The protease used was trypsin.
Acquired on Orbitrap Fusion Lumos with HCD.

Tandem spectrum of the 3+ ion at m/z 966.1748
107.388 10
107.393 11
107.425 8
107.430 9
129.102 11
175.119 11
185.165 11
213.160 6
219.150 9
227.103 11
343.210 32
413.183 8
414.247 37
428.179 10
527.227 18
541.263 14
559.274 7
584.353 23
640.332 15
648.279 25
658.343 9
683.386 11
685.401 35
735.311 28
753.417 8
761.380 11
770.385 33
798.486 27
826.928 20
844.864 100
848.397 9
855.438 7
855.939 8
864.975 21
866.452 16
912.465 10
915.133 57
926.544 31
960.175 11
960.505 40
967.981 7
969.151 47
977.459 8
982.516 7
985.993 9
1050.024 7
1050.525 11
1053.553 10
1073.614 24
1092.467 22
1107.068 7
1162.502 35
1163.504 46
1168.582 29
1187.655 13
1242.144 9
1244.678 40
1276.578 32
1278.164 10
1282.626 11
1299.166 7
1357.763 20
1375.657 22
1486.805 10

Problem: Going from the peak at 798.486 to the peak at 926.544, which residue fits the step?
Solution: The spacing comes out at 128.058. That corresponds to glutamine (Q), residue mass 128.059.

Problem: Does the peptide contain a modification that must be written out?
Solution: None.

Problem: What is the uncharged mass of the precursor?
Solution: It comes to 2895.503 Da, via (m/z − 1.00728) × 3.

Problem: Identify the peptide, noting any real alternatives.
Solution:
1. VLQGERPMAADNKELGNFQLTGIAPAR | 99%

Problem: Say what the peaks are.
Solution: y1 at 175.12 | y3 at 343.21 | y4 at 414.25 | y6 at 584.35 | y7 at 685.40 | y8 at 798.49 | y9 at 926.54 | y10 at 1073.61 | y11 at 1187.66 | y12 at 1244.68 | y13 at 1357.76 | y14 at 1486.81 | y16^2+ at 864.98 | b2 at 213.16 | b6 at 683.39 | b9 at 982.52 | b10 at 1053.55 | b11 at 1168.58 | b12 at 1282.63 | b14^2+ at 770.39 | b15^2+ at 826.93 | b16^2+ at 855.44 | b17^2+ at 912.47 | b18^2+ at 985.99 | b19^2+ at 1050.02 | b23^2+ at 1242.14 | y20-17^2+ at 1050.53 | b14-18^2+ at 761.38 | a2 at 185.17 | parent-18^3+ at 960.18 | parent-17^3+ at 960.51 | b16^2+ M+1 at 855.94

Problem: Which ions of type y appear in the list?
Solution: y1, y3, y4, y6, y7, y8, y9, y10, y11, y12, y13, y14 and y16.